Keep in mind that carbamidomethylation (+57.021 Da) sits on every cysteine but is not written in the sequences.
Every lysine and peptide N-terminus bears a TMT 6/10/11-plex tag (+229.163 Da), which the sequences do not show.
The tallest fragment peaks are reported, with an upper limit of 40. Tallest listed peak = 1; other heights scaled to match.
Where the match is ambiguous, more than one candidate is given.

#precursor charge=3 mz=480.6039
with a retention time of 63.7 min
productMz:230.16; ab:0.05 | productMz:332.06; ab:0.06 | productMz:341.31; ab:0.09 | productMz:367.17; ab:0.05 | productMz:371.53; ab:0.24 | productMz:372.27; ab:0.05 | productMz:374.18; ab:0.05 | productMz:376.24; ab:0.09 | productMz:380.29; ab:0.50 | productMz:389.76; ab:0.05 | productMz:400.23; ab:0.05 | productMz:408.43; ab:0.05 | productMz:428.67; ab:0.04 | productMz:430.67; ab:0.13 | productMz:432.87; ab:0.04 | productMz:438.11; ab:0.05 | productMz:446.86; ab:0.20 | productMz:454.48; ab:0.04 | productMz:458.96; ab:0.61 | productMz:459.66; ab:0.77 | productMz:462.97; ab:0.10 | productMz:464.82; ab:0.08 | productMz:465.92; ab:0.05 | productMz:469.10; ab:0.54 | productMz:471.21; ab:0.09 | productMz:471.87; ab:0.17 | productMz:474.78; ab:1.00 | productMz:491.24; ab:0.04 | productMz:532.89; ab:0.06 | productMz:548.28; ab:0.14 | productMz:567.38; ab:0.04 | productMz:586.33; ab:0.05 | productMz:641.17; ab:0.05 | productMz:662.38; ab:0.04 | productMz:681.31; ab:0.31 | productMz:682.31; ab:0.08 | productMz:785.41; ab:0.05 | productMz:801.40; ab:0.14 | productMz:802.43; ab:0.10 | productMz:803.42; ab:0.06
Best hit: HISNPNGDK, very strong, 99%
Modifications: only the fixed ones
Theoretical neutral mass: 1438.7934 Da
Share of listed intensity explained: 48%
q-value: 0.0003
Specificity: one end was not made by the enzyme
Order not shown by the fragments: I2-S3
Ions assigned:
- 474.78: precursor-H2O³⁺
- 380.29: y5²⁺
- 681.31: b4
- 371.53: y5-H2O²⁺ or y5-NH3²⁺
- 446.86: b6²⁺
- 471.87: y7-H2O²⁺
- 548.28: y3
- 376.24: y1
- 341.31: b4²⁺
- 682.31: b4+i
- 532.89: b8²⁺
- 389.76: b5²⁺
- 367.17: b1
- 491.24: y2
- 567.38: b3
- 662.38: y4

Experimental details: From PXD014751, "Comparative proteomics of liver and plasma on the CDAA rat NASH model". The specimen is from Rattus norvegicus. The sample: strain: Han Wistar (RjHan:WI); time: 12 weeks on diet; diet: CDAA and CSAA animals mixed in one TMT plex. Cleavage enzyme: trypsin. Acquisition details: instrument Orbitrap Fusion Lumos, fragmentation CID. MS2 resolution: low (0.5 m/z tolerance).